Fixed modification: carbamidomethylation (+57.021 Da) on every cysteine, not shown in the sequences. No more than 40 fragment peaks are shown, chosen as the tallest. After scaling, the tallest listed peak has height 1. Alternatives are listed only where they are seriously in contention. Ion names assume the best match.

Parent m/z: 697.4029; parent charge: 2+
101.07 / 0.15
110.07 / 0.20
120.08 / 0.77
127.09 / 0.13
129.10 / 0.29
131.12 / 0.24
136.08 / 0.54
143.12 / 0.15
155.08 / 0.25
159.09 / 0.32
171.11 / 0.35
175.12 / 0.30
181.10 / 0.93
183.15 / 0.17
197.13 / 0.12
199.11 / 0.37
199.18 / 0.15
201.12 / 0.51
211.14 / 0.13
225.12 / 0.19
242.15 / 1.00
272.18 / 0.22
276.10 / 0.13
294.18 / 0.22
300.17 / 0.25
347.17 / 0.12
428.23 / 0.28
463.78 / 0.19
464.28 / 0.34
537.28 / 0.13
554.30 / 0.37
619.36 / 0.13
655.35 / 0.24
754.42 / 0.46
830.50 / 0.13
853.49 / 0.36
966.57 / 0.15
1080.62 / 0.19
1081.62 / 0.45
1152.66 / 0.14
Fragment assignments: 175.12: y1, 554.30: y5, 655.35: y6, 754.42: y7, 853.49: y8, 966.57: y9, 1152.66: y10, 242.15: b2, 428.23: b3, 537.28: y5-NH3, 225.12: b2-NH3, 101.07: imm(Q), 159.09: imm(W)
Ranking:
  LQWLVVTPPNAR (prob. 99%)
PTMs: none; Error: +2.5 ppm

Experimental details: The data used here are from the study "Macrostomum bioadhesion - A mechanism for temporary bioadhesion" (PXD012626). Taxonomy: Macrostomum lignano. Sample details: strain: DV1. Proteolysis: trypsin. Acquisition details: instrument Q Exactive, fragmentation HCD.